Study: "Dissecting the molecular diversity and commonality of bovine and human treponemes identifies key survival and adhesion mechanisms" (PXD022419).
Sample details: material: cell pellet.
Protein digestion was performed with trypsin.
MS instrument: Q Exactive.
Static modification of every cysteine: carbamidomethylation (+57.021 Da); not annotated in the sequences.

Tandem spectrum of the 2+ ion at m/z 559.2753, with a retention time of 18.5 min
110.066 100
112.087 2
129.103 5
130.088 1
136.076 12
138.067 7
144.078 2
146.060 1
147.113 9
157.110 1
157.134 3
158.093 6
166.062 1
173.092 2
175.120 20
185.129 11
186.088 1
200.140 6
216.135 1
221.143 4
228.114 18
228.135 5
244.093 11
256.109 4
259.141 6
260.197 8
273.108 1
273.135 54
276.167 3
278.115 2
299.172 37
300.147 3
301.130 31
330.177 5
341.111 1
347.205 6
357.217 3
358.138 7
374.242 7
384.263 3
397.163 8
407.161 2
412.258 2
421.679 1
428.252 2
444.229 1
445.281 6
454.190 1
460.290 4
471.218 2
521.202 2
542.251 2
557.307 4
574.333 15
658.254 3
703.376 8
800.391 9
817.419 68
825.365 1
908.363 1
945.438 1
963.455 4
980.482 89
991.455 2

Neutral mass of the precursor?
From (m/z − 1.00728) × 2 we get 1116.536 Da.

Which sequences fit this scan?
  HYNENIATR | 0.99

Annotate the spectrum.
175.120 (y1), 276.167 (y2), 347.205 (y3), 460.290 (y4), 574.333 (y5), 703.376 (y6), 817.419 (y7), 980.482 (y8), 301.130 (b2), 658.254 (b5), 157.110 (y1-18), 158.093 (y1-17), 259.141 (y2-17), 330.177 (y3-17), 557.307 (y5-17), 800.391 (y7-17), 963.455 (y8-17), 397.163 (b3-18), 273.135 (a2), 157.134 (internal IA-28), 173.092 (internal AT), 185.129 (internal IA), 200.140 (internal NI-28), 228.135 (internal NI), 244.093 (internal NE), 278.115 (internal YN), 299.172 (internal NIA), 358.138 (internal NEN), 471.218 (internal NENI), 521.202 (internal YNEN), 112.087 (immonium R-17), 136.076 (immonium Y)